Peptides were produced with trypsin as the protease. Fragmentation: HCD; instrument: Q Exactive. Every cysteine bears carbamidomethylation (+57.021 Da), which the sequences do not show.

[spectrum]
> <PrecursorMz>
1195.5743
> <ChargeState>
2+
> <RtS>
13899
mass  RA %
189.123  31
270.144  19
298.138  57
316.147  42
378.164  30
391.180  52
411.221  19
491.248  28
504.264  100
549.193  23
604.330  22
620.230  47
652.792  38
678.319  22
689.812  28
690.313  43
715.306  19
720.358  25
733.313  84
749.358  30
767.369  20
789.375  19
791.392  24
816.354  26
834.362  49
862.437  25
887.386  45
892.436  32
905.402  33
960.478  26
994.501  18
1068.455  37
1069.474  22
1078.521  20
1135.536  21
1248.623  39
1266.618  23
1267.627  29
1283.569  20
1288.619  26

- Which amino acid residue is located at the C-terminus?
  The residue is glycine (G).

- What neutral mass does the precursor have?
  Result 2389.134 Da; calc: (m/z − 1.00728) × 2.

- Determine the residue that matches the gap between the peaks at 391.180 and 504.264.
  Difference 113.084, in line with leucine or isoleucine (L/I) (residue mass 113.084).

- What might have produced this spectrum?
  1. DM(+15.99)SAQALTAYNTLLDYVIN(+0.98)SLG | high

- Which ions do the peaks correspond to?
  189.123  y2
391.180  y4
504.264  y5
994.501  y9
549.193  b5
620.230  b6
733.313  b7
834.362  b8
905.402  b9
1068.455  b10
749.358  y7-NH3
715.306  b7-H2O
816.354  b8-H2O
887.386  b9-H2O
298.138  int. IN(+0.98)S-H2O
316.147  int. IN(+0.98)S
378.164  int. DYV
491.248  int. LDYV

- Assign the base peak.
  Peak at m/z 504.264, assigned y5: the last 5 residues (INSLG), charge 1+.

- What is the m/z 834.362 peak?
  Peak m/z 834.362 -> b8: the first 8 residues (DMSAQALT), charge 1+.

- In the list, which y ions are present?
  y2, y4, y5 and y9.

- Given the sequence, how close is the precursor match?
  From the calculated m/z, 1195.5752, an error of -0.8 ppm follows.